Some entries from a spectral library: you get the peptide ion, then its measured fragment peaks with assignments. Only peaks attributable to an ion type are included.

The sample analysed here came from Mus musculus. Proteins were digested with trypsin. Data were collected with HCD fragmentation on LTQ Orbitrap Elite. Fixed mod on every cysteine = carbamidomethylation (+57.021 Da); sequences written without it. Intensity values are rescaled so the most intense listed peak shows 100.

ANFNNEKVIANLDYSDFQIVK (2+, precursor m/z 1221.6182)
1624.8700 37 [y(14)], 1525.7810 100 [y(13)], 1412.7031 90 [y(12)], 1341.6541 72 [y(11)], 1324.6490 33 [y(11)-NH3], 1114.5347 42 [y(9)], 1101.5597 31 [b(10)], 1030.5255 73 [b(9)], 999.5145 49 [y(8)], 917.4471 94 [b(8)],
899.4289 26 [b(8)-H2O], 836.4457 47 [y(7)], 690.2817 34 [b(6)], 673.2572 36 [b(6)-NH3], 634.3920 32 [y(5)], 487.3239 27 [y(4)], 359.2675 31 [y(3)], 262.1190 32 [int. NF], 246.1807 46 [y(2)], 186.0869 26 [b(2)],
147.1128 37 [y(1)], 129.1021 60 [y(1)-H2O], 120.0810 25 [Imm-F]
Estimated confidence: 99%

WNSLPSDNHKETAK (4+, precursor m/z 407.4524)
1029.4928 9 [y(9)], 713.3927 9 [y(6)], 576.3345 15 [y(5)], 563.7778 100 [y(10)^2+], 554.7726 23 [y(10)-H2O^2+], 515.2517 64 [y(9)^2+], 506.7429 14 [y(9)-NH3^2+], 506.2468 13 [y(9)-H2O^2+], 471.7362 16 [y(8)^2+], 448.2407 11 [y(4)],
414.2227 14 [y(7)^2+], 388.1619 41 [b(3)], 376.1880 38 [y(10)^3+], 371.1366 22 [b(3)-NH3], 370.1508 19 [b(3)-H2O], 319.1977 12 [y(3)], 301.1298 36 [b(2)], 284.1032 27 [b(2)-NH3], 218.1501 9 [y(2)], 159.0918 45 [Imm-W],
147.1130 25 [y(1)], 130.0864 15 [y(1)-NH3], 129.1024 52 [y(1)-H2O]
Estimated confidence: 99%

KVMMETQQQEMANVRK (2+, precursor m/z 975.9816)
1723.8268 34 [y(14)], 1592.7242 23 [y(13)], 1332.6462 38 [y(11)], 1231.6113 22 [y(10)], 1103.5527 42 [y(9)], 967.4634 100 [precursor-NH3^2+], 966.9714 29 [precursor-H2O^2+], 958.4601 50 [b(8)-H2O], 957.4813 31 [y(8)-H2O], 911.9390 39 [y(15)^2+],
903.4210 25 [y(15)-NH3^2+], 862.4124 33 [y(14)^2+], 718.4102 26 [y(6)], 516.3246 18 [y(4)], 402.2805 17 [y(3)], 303.2140 16 [y(2)], 129.1020 64 [y(1)-H2O]
Estimated confidence: 99%